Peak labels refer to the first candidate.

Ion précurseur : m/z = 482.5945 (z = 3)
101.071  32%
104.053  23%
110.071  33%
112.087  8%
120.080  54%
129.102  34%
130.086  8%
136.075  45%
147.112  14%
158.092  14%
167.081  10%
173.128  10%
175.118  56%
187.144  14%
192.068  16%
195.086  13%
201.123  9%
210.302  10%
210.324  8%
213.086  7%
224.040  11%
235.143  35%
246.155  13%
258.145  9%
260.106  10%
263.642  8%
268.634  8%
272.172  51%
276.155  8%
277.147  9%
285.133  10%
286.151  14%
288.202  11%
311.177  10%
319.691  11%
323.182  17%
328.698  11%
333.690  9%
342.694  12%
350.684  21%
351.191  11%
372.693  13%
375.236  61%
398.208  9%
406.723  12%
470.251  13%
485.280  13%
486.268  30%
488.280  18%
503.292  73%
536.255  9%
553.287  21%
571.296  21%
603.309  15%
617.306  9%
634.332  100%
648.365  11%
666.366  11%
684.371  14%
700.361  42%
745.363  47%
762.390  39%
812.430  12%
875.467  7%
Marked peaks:
175.118 → y1
288.202 → y2
375.236 → y3
503.292 → y4
634.332 → y5
762.390 → y6
875.467 → y7
323.182 → b3
470.251 → b4
571.296 → b5
286.151 → b5++
342.694 → b6++
812.430 → b7
406.723 → b7++
158.092 → y1-NH3
485.280 → y4-H2O
486.268 → y4-NH3
617.306 → y5-NH3
745.363 → y6-NH3
372.693 → y6-H2O++
553.287 → b5-H2O
277.147 → b5-H2O++
666.366 → b6-H2O
333.690 → b6-H2O++
398.208 → b7-NH3++
173.128 → int SL-CO
195.086 → int GH
201.123 → int SL
260.106 → int QM
285.133 → int HF
101.071 → immonium Q
104.053 → immonium M
110.071 → immonium H
112.087 → immonium R-NH3
120.080 → immonium F
Candidates, best first:
1. KGHFTLQMQSLR (prob. 0.99)
Modified residues: none; Calculated mass: 1444.7609 Da; Explained intensity: 63%; Bonds covered: 9 of 11; Residues the ladder does not order: K1-H3

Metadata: Proteins were subjected to digestion with trypsin. Acquired on Q Exactive HF.